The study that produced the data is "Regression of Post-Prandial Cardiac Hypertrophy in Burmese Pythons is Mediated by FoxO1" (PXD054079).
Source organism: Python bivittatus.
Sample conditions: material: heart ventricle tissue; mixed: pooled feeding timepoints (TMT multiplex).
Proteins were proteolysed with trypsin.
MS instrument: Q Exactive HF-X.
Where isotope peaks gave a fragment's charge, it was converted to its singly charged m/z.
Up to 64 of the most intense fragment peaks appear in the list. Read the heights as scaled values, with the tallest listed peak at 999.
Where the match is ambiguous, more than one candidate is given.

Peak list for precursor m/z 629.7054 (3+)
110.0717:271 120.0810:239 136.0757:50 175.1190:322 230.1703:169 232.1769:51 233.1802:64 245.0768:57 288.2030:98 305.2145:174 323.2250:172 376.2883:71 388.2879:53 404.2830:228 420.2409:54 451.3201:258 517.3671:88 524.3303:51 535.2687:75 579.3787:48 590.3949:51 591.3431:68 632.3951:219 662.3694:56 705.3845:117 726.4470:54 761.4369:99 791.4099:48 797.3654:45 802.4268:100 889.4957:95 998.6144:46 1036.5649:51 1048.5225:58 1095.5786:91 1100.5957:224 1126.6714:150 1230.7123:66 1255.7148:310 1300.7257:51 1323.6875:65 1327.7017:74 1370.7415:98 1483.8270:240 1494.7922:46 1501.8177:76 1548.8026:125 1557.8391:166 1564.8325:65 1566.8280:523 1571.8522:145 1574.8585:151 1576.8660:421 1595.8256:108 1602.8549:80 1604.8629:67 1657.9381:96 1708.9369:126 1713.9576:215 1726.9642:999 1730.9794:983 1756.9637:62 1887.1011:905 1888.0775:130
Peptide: [+304.2071]-VIDEQFMLK[+304.2071]R (prob. 99%)
Molecular formula: C73[13C]14H145N17[15N]4O22S
Monoisotopic mass: 1886.0945 Da
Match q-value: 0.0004
Order not fixed by the main ion series: M7-K9
What each peak is:
110.0717 271 none
120.0810 239 imm(F)
136.0757 50 none
175.1190 322 y1
230.1703 169 none
232.1769 51 none
233.1802 64 none
245.0768 57 none
288.2030 98 none
305.2145 174 whole tag
323.2250 172 none
376.2883 71 a1
388.2879 53 none
404.2830 228 b1
420.2409 54 none
451.3201 258 none
517.3671 88 b2
524.3303 51 none
535.2687 75 none
579.3787 48 none
590.3949 51 y2-NH3
591.3431 68 none
632.3951 219 b3
662.3694 56 none
705.3845 117 none
726.4470 54 none
761.4369 99 b4
791.4099 48 none
797.3654 45 none
802.4268 100 none
889.4957 95 b5
998.6144 46 y5
1036.5649 51 b6
1048.5225 58 none
1095.5786 91 none
1100.5957 224 none
1126.6714 150 y6
1230.7123 66 none
1255.7148 310 y7
1300.7257 51 none
1323.6875 65 none
1327.7017 74 none
1370.7415 98 y8
1483.8270 240 y9
1494.7922 46 none
1501.8177 76 none
1548.8026 125 none
1557.8391 166 none
1564.8325 65 none
1566.8280 523 none
1571.8522 145 none
1574.8585 151 none
1576.8660 421 none
1595.8256 108 none
1602.8549 80 none
1604.8629 67 none
1657.9381 96 none
1708.9369 126 none
1713.9576 215 none
1726.9642 999 none
1730.9794 983 none
1756.9637 62 none
1887.1011 905 parent
1888.0775 130 none